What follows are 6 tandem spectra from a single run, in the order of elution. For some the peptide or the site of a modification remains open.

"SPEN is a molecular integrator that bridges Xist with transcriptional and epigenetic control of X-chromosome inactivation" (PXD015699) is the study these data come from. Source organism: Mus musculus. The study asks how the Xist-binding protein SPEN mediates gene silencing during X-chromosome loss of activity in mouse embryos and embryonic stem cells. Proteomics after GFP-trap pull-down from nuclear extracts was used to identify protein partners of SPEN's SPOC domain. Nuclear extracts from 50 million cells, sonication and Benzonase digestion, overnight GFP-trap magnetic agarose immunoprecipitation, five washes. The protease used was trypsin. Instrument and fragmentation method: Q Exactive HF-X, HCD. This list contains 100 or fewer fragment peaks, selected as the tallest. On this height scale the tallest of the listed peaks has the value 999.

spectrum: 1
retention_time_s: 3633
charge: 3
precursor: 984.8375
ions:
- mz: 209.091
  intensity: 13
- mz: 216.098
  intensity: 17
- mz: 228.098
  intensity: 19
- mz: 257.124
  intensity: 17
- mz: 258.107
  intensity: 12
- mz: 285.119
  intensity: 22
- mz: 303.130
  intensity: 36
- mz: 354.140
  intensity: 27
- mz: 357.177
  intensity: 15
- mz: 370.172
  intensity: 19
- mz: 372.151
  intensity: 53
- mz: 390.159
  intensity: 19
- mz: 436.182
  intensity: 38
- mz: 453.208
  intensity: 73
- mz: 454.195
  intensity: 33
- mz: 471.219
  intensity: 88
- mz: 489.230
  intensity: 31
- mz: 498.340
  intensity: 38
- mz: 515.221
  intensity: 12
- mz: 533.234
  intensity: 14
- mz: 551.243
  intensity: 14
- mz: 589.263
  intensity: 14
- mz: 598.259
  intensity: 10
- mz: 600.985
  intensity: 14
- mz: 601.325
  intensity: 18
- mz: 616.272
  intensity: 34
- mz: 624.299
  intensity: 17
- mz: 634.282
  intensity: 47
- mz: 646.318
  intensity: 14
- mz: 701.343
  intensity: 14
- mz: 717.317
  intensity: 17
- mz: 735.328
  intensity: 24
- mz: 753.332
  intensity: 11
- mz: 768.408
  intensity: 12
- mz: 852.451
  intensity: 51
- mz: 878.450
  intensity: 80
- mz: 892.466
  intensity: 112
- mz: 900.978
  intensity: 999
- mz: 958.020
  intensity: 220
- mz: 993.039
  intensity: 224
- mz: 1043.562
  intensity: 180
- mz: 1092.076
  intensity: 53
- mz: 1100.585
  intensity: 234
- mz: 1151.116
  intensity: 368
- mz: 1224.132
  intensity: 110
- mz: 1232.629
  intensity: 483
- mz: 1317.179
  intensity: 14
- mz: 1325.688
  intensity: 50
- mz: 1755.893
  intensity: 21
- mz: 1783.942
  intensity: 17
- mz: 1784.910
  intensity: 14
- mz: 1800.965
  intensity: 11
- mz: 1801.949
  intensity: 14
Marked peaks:
int TN 216.098
b4-H2O 285.119
b4 303.130
b5-H2O 372.151
b5 390.159
b6-H2O 471.219
b6 489.230
y4 498.340
b7-H2O 634.282
b8-H2O 735.328
y12 2+ 768.408
y14 2+ 852.451
y15-NH3 2+ 892.466
y15 2+ 900.978
y17 2+ 993.039
y18 2+ 1043.562
y19-NH3 2+ 1092.076
y19 2+ 1100.585
y20 2+ 1151.116
y21-NH3 2+ 1224.132
y21 2+ 1232.629
y23-NH3 2+ 1317.179
y23 2+ 1325.688
Best hit: GSGTSVYTNTALPPANYQGNNYR[+28.0313]PLLR (speculative)

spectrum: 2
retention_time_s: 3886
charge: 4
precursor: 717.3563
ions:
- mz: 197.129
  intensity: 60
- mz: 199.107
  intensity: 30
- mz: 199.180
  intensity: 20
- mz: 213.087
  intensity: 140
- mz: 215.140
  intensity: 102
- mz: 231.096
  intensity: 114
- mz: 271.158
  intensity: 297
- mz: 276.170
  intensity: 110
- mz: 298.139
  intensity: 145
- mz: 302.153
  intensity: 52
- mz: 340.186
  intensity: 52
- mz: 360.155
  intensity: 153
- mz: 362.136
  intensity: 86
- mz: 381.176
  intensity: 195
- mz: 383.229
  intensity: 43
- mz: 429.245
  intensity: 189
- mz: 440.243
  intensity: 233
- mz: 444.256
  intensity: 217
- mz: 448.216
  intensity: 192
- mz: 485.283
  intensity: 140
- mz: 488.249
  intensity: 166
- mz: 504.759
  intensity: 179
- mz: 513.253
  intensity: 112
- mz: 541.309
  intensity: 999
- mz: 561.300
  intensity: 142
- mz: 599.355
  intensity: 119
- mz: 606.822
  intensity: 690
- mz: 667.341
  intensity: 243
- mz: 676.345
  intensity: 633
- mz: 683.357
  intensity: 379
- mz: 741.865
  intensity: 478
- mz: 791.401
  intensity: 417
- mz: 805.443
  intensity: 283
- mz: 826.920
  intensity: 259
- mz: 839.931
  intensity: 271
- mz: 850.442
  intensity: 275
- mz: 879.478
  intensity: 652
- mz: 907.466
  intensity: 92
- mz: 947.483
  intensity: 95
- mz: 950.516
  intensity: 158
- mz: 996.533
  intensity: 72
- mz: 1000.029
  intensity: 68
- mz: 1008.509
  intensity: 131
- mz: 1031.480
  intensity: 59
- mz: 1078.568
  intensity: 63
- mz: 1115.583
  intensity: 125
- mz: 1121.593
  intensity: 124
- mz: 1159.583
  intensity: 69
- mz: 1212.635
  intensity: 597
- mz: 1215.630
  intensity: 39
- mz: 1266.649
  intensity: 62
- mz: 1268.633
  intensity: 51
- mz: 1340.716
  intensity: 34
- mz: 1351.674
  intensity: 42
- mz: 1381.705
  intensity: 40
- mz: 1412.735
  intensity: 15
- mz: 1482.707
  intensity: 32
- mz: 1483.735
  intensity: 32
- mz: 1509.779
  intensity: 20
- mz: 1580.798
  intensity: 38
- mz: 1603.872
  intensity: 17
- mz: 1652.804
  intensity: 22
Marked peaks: nothing assigned
Best hit: no reliable match

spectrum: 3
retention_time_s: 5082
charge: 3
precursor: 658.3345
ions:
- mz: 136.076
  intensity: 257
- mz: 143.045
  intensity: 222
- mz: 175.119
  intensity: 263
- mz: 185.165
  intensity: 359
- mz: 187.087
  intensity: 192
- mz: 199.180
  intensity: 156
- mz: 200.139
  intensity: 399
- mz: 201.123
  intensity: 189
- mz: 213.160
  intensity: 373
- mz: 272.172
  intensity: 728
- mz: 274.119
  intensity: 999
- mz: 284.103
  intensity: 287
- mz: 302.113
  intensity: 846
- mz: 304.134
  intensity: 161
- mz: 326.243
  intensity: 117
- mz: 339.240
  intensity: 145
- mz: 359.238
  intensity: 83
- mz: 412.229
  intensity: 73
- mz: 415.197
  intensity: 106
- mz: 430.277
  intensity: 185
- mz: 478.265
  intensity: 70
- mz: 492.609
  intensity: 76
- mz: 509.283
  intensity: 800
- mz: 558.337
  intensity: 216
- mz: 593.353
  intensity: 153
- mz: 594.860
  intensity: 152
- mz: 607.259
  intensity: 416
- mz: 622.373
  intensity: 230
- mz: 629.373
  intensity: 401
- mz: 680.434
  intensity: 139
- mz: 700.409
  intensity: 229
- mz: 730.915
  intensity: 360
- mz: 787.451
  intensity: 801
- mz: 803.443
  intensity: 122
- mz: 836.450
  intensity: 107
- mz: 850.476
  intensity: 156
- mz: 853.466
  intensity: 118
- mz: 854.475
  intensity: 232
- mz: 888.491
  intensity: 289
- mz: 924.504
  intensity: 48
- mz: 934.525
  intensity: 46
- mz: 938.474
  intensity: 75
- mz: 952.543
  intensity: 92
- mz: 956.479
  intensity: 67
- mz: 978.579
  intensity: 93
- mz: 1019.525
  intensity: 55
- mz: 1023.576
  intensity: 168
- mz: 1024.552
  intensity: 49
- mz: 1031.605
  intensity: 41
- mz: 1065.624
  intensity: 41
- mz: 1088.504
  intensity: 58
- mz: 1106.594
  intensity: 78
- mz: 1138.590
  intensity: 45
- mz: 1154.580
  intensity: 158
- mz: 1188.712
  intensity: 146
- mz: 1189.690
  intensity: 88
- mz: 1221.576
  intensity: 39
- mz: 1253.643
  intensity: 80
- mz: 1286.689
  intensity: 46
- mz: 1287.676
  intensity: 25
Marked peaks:
y1 175.119
int VL-CO 185.165
int LS 201.123
int VL 213.160
y2 272.172
a2 274.119
b2-H2O 284.103
b2 302.113
y5 2+ 304.134
int PLK 339.240
y4-H3PO4 412.229
b3 415.197
y5-H3PO4 509.283
y11-H3PO4 2+ 594.860
y5 607.259
y6-H3PO4 622.373
int PLKEVL 680.434
y14-H3PO4 2+ 730.915
y15-H3PO4 2+ 787.451
y15 2+ 836.450
y8-H3PO4 850.476
y9-H3PO4 978.579
b10 1154.580
y11-H3PO4 1188.712
b11 1253.643
y11 1286.689
Best hit: DWLSGQPLKEVLPAS[+79.9663]PR (firm)
Error: -0.1 ppm
Cleavages seen: 8 of 16
Protein's organism: Mus musculus

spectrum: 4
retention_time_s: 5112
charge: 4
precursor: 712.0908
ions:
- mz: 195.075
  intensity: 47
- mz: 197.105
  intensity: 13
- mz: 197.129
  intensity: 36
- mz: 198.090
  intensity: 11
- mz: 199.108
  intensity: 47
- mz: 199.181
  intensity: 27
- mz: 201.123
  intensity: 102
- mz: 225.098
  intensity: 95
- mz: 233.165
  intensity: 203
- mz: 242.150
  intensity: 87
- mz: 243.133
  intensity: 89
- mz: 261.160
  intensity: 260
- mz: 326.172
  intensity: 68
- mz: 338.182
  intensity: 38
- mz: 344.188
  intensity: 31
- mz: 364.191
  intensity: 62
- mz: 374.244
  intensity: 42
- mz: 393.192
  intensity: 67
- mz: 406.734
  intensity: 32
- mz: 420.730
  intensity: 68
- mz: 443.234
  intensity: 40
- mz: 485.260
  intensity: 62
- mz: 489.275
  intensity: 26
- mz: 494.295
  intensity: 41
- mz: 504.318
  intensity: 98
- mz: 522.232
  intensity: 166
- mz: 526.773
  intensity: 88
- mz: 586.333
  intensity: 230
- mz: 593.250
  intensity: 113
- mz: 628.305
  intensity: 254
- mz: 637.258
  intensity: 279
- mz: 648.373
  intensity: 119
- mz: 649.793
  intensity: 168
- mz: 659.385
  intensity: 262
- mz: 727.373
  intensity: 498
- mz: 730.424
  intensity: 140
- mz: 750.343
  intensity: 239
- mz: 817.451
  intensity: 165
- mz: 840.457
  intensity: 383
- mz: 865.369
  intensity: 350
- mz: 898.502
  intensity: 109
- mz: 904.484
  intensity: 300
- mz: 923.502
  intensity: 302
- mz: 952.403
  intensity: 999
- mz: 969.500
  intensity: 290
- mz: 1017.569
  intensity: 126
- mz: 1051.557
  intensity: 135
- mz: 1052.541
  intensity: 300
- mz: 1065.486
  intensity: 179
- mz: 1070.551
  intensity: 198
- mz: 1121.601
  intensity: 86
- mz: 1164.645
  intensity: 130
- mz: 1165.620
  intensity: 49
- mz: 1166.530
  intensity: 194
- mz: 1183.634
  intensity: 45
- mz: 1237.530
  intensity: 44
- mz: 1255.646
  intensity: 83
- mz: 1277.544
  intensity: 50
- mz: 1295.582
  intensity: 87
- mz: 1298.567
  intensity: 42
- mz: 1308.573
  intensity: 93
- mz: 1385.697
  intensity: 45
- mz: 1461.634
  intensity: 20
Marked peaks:
a2 197.105
b2 225.098
b3 338.182
y4 494.295
b10 2+ 593.250
b11 2+ 649.793
y7 898.502
y10 1255.646
b11 1298.567
b12 1461.634
Best hit: SHIDDCLHTYIYQPEMYQLSIFK as its M+1 isotope (good)
Cleavages seen: 8 of 22
Protein's organism: Mus musculus

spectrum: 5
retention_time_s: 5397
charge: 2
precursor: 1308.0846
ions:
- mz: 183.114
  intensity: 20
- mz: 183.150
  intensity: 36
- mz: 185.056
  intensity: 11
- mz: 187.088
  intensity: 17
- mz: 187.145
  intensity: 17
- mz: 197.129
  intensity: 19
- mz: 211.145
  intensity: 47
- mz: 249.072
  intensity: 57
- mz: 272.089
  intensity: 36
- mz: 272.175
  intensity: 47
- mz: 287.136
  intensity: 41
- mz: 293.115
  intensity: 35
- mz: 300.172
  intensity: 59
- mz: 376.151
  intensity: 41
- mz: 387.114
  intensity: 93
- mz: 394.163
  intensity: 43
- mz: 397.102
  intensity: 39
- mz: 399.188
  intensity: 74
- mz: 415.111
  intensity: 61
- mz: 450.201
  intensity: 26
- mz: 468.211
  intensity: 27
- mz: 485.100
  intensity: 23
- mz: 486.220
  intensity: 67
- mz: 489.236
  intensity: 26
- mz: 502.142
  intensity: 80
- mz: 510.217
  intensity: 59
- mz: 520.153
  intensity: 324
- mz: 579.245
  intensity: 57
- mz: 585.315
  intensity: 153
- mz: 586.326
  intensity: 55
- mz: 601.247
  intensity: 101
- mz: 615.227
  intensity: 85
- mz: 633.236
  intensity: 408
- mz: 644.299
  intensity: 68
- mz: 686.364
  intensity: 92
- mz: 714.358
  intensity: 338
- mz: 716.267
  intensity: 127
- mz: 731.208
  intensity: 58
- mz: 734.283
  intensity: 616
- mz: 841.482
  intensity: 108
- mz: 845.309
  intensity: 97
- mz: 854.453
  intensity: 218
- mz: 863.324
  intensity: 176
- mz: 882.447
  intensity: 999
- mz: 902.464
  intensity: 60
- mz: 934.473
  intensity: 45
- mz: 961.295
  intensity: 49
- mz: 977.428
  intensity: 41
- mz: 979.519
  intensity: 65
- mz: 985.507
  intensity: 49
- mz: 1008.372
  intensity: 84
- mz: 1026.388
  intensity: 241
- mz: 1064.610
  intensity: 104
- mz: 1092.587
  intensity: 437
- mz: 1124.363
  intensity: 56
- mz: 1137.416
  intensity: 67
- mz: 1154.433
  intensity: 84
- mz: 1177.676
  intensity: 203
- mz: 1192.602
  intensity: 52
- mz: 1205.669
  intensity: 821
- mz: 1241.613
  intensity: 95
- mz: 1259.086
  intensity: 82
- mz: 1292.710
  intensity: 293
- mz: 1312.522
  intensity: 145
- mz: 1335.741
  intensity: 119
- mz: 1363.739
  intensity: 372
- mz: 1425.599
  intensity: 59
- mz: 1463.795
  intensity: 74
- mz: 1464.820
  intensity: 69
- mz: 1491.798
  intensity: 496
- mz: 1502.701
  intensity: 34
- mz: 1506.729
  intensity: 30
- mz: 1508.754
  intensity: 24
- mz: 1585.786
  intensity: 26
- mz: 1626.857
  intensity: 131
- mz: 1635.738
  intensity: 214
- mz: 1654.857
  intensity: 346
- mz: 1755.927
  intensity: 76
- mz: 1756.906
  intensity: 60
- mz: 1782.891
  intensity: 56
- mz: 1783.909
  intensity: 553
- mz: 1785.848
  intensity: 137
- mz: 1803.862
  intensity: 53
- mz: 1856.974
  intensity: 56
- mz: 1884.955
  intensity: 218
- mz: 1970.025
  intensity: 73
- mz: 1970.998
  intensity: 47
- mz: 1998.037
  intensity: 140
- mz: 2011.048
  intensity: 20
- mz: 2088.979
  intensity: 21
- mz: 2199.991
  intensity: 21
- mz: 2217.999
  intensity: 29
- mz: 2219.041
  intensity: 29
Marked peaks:
int PL-CO 183.150
int PL 211.145
y2 249.072
a2 272.175
int SAQ 287.136
int YE 293.115
b2 300.172
int YET-H2O 376.151
int YET 394.163
int SAQY 450.201
y5-H3PO4 520.153
b4 585.315
y6-H3PO4 633.236
a5 686.364
b5 714.358
y6 731.208
y7-H3PO4 734.283
a7 854.453
y8-H3PO4 863.324
b7 882.447
b16-NH3 2+ 934.473
y8 961.295
y9-H3PO4 1026.388
b9 1092.587
y9 1124.363
a10 1177.676
b10 1205.669
prec-H3PO4 2+ 1259.086
b11 1292.710
y12-H3PO4 1312.522
a12 1335.741
b12 1363.739
y13-H3PO4 1425.599
a13 1463.795
b13 1491.798
a14 1626.857
y15-H3PO4 1635.738
b14 1654.857
b15 1783.909
b16 1884.955
b17 1998.037
y19-H3PO4 2088.979
y20-H3PO4 2217.999
Best hit: IWEREPAPLLSAQYETLS[+79.9663]DSDD (fair); else IWEREPAPLLSAQYETLSDS[+79.9663]DD (speculative)
The site of the modification is ambiguous.
Protein's organism: Mus musculus

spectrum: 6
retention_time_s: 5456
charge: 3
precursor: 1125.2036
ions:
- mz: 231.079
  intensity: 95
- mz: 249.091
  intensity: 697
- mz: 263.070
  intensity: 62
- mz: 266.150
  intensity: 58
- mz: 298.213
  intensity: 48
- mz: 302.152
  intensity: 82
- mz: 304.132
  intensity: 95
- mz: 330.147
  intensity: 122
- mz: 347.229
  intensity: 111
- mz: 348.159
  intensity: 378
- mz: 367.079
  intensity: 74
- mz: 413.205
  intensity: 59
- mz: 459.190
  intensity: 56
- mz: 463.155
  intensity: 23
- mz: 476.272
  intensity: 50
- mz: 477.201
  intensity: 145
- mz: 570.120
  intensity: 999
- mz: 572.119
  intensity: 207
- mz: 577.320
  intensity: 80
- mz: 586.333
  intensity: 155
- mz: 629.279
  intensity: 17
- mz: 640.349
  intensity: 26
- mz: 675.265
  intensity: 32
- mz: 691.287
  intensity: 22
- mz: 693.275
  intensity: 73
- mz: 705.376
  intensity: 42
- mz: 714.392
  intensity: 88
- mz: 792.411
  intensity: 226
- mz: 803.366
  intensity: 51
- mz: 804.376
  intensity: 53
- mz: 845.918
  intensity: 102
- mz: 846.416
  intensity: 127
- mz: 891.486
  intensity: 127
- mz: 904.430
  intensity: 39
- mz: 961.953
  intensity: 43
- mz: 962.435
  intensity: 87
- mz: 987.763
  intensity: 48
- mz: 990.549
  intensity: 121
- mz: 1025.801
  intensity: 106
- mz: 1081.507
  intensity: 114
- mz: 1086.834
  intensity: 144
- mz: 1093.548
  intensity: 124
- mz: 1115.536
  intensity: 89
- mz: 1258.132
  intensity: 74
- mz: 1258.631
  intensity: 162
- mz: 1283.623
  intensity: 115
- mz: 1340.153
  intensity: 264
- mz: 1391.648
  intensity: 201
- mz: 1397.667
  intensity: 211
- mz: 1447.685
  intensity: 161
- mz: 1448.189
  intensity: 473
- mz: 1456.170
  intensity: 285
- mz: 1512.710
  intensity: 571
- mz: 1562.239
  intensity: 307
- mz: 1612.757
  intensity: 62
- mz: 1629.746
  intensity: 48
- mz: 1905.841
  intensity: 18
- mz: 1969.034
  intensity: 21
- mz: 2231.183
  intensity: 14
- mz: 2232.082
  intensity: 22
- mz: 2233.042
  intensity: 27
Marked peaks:
b2-H2O 231.079
b2 249.091
int LLA 298.213
b3-H2O 330.147
y3 347.229
b3 348.159
b4-CH4SO 413.205
b4-H2O 459.190
y4 476.272
b4 477.201
y5 577.320
b6-CH4SO 629.279
b6-H2O 675.265
b6 693.275
y6 705.376
y7 792.411
y15 2+ 845.918
y15 2+ iso1 846.416
y8 891.486
y9 990.549
Best hit: M[+15.9949]TVETDYCLLLALPCGRDQEDVVSQTESLK as its M+1 isotope (good)
Cleavages seen: 12 of 29
Protein's organism: Mus musculus